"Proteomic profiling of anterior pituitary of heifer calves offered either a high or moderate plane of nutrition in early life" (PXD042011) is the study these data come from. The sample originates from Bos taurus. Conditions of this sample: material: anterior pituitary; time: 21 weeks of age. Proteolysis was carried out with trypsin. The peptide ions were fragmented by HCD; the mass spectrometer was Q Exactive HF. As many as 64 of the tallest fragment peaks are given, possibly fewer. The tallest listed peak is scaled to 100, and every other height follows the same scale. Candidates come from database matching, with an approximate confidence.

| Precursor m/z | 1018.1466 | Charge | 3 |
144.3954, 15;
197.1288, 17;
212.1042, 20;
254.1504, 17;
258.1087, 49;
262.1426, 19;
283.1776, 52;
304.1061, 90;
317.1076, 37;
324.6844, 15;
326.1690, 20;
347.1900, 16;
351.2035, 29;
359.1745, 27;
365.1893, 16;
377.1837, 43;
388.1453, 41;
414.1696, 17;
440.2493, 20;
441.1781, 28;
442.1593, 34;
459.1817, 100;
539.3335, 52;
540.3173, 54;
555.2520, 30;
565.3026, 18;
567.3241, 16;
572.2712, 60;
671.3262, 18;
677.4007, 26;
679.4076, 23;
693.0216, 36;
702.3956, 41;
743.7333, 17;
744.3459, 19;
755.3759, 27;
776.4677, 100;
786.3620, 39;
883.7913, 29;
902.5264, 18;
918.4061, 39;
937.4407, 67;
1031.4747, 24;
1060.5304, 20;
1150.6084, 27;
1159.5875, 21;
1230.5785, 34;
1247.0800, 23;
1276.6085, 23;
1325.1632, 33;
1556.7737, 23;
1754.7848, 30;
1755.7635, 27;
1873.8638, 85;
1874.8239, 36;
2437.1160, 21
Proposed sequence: [+57.0215]-SGDAAIVDMVPGKPMC[+57.0215]VESFSDYPPLGR [40%]
Measured neutral mass: 3051.418 Da
Labelled peaks:
144.3954, 15 <unknown>;
197.1288, 17 <unknown>;
212.1042, 20 <unknown>;
254.1504, 17 <internal VPG>;
258.1087, 49 <internal DAA>;
262.1426, 19 <unknown>;
283.1776, 52 <internal PGK>;
304.1061, 90 <unknown>;
317.1076, 37 <b3>;
324.6844, 15 <unknown>;
326.1690, 20 <unknown>;
347.1900, 16 <unknown>;
351.2035, 29 <unknown>;
359.1745, 27 <unknown>;
365.1893, 16 <unknown>;
377.1837, 43 <unknown>;
388.1453, 41 <b4>;
414.1696, 17 <unknown>;
440.2493, 20 <unknown>;
441.1781, 28 <b5-H2O>;
442.1593, 34 <unknown>;
459.1817, 100 <b5>;
539.3335, 52 <y5>;
540.3173, 54 <unknown>;
555.2520, 30 <unknown>;
565.3026, 18 <unknown>;
567.3241, 16 <unknown>;
572.2712, 60 <b6>;
671.3262, 18 <b7>;
677.4007, 26 <unknown>;
679.4076, 23 <unknown>;
693.0216, 36 <unknown>;
702.3956, 41 <y6>;
743.7333, 17 <unknown>;
744.3459, 19 <unknown>;
755.3759, 27 <unknown>;
776.4677, 100 <unknown>;
786.3620, 39 <b8>;
883.7913, 29 <unknown>;
902.5264, 18 <unknown>;
918.4061, 39 <unknown>;
937.4407, 67 <unknown>;
1031.4747, 24 <unknown>;
1060.5304, 20 <unknown>;
1150.6084, 27 <unknown>;
1159.5875, 21 <unknown>;
1230.5785, 34 <unknown>;
1247.0800, 23 <unknown>;
1276.6085, 23 <unknown>;
1325.1632, 33 <unknown>;
1556.7737, 23 <unknown>;
1754.7848, 30 <y15>;
1755.7635, 27 <unknown>;
1873.8638, 85 <unknown>;
1874.8239, 36 <unknown>;
2437.1160, 21 <unknown>